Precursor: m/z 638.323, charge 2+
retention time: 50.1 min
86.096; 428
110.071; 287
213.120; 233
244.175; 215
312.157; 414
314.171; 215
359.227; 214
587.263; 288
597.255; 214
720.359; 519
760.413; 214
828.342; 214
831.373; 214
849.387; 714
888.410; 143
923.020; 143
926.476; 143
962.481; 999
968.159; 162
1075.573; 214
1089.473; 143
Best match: EALLESLEDEK (prob. 90%)
Chemical formula: C54H90N12O23; Theoretical neutral mass: 1274.6242 Da; Intensity explained: 44%; Bond coverage: 3 of 10; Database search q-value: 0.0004; Organism: Helicobacter pylori; Measured neutral mass: 1274.631 Da; Order taken from the database: E1-A2, E5-K11
Peak annotations:
86.096; 428 = immonium L/I
110.071; 287 = unknown
213.120; 233 = unknown
244.175; 215 = unknown
312.157; 414 = unknown
314.171; 215 = b3
359.227; 214 = unknown
587.263; 288 = unknown
597.255; 214 = unknown
720.359; 519 = unknown
760.413; 214 = unknown
828.342; 214 = unknown
831.373; 214 = y7-H2O
849.387; 714 = y7
888.410; 143 = unknown
923.020; 143 = unknown
926.476; 143 = unknown
962.481; 999 = y8
968.159; 162 = unknown
1075.573; 214 = y9
1089.473; 143 = unknown

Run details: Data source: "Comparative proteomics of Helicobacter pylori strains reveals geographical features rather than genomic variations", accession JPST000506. Sample conditions: organism: Helicobacter pylori. Digestion of the proteins employed trypsin.